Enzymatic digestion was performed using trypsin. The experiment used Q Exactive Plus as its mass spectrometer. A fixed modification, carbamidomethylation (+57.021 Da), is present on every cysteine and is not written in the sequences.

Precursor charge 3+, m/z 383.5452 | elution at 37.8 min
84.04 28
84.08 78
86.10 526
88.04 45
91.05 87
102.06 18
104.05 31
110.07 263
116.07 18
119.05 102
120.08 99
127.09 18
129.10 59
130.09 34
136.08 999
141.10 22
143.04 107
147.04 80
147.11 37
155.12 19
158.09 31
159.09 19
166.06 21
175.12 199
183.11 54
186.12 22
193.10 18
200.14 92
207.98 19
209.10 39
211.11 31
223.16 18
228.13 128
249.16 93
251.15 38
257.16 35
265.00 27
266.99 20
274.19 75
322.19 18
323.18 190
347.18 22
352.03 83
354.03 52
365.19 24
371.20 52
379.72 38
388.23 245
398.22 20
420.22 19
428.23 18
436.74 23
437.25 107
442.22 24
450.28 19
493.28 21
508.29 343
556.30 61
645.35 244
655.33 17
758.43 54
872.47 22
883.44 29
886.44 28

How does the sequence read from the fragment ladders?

Precursor record: m/z 383.5452 | charge 3+ | neutral mass 1147.614 Da.

y ladder from the C-terminus, baseline water + proton = 19.018:
y1 175.12: +156.10 = R
y2 274.19: +99.07 = V
y3 437.25: +163.06 = Y
y4 508.29: +71.04 = A
y5 645.35: +137.06 = H
y6 758.43: +113.08 = L/I
y7 872.47: +114.04 = N
The whole peptide (MH+) lies 276.15 above the last y ion, matching tentatively L/I + Y, order unknown

Combined: <gap 276.15>NLHAYVR. These steps give only the mass of each gap. I and L are not distinguished.

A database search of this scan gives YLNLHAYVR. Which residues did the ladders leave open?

276.15: YL, 276.147 by calculation
Its calculated mass is 1147.614 Da, and the precursor gives 1147.614.

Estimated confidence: 0.99
Fragment ions:
  175.12 y1
  274.19 y2
  437.25 y3
  508.29 y4
  645.35 y5
  323.18 y5(2+)
  758.43 y6
  379.72 y6(2+)
  872.47 y7
  436.74 y7(2+)
  493.28 y8(2+)
  158.09 y1-NH3
  257.16 y2-NH3
  420.22 y3-NH3
  371.20 y6-NH3(2+)
  428.23 y7-NH3(2+)
  249.16 a2
  200.14 internal-LN-CO
  209.10 internal-HA
  223.16 internal-LH-CO
  228.13 internal-LN
  251.15 internal-LH
  322.19 internal-LHA
  365.19 internal-NLH
  86.10 L/I immonium
  110.07 H immonium
  136.08 Y immonium